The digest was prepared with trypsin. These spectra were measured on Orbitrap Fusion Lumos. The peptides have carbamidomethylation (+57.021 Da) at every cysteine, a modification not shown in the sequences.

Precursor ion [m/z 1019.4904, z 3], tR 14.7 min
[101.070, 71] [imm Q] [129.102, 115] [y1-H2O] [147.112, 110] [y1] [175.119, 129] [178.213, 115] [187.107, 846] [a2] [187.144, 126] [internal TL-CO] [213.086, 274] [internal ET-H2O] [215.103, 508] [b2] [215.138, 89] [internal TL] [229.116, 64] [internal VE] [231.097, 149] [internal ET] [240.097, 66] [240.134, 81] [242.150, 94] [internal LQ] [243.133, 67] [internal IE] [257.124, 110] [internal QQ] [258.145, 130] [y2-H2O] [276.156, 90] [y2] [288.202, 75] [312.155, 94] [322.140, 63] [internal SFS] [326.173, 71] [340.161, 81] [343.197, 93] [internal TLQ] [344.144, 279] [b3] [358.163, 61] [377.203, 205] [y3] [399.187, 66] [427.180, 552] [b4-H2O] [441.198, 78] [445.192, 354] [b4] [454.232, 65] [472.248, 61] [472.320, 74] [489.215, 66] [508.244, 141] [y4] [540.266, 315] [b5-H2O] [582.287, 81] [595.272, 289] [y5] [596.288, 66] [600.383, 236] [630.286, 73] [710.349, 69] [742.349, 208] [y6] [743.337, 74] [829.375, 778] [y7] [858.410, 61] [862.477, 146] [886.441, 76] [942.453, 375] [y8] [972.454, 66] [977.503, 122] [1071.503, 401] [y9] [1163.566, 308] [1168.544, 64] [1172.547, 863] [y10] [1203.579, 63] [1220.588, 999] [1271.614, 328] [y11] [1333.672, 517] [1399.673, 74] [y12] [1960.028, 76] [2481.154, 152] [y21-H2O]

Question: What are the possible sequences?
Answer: DVETLQQTIEEKDQQVTEISFSMTEK - 0.99